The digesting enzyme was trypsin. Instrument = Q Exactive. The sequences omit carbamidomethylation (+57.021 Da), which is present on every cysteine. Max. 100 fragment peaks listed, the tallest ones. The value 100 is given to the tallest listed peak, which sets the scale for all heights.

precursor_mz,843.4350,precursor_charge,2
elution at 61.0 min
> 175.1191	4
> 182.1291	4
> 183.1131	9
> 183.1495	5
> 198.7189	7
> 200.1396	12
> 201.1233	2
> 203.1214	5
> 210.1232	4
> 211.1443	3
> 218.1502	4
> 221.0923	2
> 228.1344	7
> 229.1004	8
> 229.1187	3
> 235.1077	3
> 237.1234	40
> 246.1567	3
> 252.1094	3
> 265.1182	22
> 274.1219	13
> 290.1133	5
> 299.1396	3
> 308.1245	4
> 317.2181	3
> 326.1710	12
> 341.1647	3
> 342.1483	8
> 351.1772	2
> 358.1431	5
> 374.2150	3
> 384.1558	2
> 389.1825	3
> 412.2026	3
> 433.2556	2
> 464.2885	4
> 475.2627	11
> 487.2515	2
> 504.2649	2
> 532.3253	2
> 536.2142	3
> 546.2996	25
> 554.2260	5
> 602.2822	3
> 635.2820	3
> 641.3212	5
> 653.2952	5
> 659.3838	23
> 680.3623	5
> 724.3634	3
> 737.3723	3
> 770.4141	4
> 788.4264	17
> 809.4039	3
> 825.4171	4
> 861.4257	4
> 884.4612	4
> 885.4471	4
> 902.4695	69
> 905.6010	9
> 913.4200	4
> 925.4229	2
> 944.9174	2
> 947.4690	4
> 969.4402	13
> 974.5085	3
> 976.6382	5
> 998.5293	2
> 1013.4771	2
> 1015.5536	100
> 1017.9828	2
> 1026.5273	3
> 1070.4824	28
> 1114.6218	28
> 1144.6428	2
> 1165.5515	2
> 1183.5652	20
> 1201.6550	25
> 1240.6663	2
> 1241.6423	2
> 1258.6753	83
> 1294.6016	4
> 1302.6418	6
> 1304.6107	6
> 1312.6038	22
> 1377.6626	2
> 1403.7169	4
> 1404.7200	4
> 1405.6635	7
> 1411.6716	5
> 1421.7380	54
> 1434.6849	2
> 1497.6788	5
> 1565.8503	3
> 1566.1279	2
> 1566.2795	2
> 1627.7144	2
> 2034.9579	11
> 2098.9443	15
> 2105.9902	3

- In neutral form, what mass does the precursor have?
  It comes to 1684.855 Da, via (m/z − 1.00728) × 2.

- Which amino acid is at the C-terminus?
  Residue: arginine (R).

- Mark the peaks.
  m/z 175.1191: y1 +R
m/z 246.1567: y2 +A
m/z 374.2150: y3 +Q
m/z 475.2627: y4 +T
m/z 546.2996: y5 +A
m/z 659.3838: y6 +I
m/z 788.4264: y7 +E
m/z 902.4695: y8 +N
m/z 1015.5536: y9 +L
m/z 1114.6218: y10 +V
m/z 1201.6550: y11 +S
m/z 1258.6753: y12 +G
m/z 1421.7380: y13 +Y
m/z 265.1182: b2 +TY
m/z 770.4141: y7-H2O
m/z 884.4612: y8-H2O
m/z 885.4471: y8-NH3
m/z 998.5293: y9-NH3
m/z 1240.6663: y12-H2O
m/z 1241.6423: y12-NH3
m/z 1403.7169: y13-H2O
m/z 1404.7200: y13-NH3
m/z 554.2260: b5-H2O
m/z 653.2952: b6-H2O
m/z 237.1234: a2
m/z 221.0923: internal-YG
m/z 290.1133: internal-YGS-H2O
m/z 308.1245: internal-YGS
m/z 384.1558: internal-YYG

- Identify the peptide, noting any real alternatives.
  TYYGSVLNEIATQAR, highly likely, 90%
Probably mixed in: QVMAPLDFEMAQELHM[Oxidation]HLEDK [z=3] - b2 228.1344, y4 504.2649, y5 641.3212, y7 925.4229, y12 1497.6788